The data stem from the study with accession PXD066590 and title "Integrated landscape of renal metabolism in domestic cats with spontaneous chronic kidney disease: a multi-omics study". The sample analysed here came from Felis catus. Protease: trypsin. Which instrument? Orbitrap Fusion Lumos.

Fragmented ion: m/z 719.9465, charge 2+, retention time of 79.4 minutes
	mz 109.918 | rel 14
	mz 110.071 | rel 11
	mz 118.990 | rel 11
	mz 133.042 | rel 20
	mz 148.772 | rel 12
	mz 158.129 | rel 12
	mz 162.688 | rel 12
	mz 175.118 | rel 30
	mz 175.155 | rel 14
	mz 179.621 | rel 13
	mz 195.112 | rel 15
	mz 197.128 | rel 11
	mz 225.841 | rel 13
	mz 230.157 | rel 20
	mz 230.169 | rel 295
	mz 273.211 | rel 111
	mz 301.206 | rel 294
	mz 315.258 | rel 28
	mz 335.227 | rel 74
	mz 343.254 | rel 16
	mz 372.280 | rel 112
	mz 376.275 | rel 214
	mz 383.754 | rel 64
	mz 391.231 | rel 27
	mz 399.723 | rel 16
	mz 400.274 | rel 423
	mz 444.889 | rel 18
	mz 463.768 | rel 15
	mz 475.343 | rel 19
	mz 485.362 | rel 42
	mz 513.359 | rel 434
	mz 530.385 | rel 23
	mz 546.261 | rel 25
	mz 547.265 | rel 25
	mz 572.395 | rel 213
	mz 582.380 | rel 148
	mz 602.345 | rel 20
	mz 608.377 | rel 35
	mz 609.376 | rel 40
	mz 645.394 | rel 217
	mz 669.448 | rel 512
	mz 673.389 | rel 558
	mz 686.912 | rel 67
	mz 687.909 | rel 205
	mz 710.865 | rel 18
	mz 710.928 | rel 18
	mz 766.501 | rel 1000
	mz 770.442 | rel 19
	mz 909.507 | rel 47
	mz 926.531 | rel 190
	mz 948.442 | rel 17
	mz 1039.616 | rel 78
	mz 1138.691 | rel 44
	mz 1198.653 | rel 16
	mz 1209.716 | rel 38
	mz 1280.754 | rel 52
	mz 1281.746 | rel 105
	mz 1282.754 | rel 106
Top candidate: (tmt)-AVLC(cam)PPPVK(tmt)
Reliability: 0.99
Runners-up: none
Modified residues: a TMT 6/10/11-plex tag on the N-terminus, carbamidomethylation on C4 and a TMT 6/10/11-plex tag on K9
Formula: C61[13C]8H117N13[15N]2O15S
Monoisotopic mass: 1437.8783 Da
Precursor mass error: +0.1 ppm
Intensity explained: 81%
Bond coverage: 8 of 8
Precursor neutral mass: 1437.878 Da
Order not fixed by the main ion series: none
Marked peaks:
376.28 → y1
475.34 → y2
572.40 → y3
669.45 → y4
335.23 → y4++
766.50 → y5
383.75 → y5++
926.53 → y6
463.77 → y6++
1039.62 → y7
1138.69 → y8
301.21 → b1
400.27 → b2
513.36 → b3
673.39 → b4
770.44 → b5
909.51 → y6-NH3
273.21 → a1
372.28 → a2
485.36 → a3
645.39 → a4
195.11 → internal PP
197.13 → internal PV
391.23 → internal PPPV
133.04 → C(cam) immonium
230.17 → cleaved tag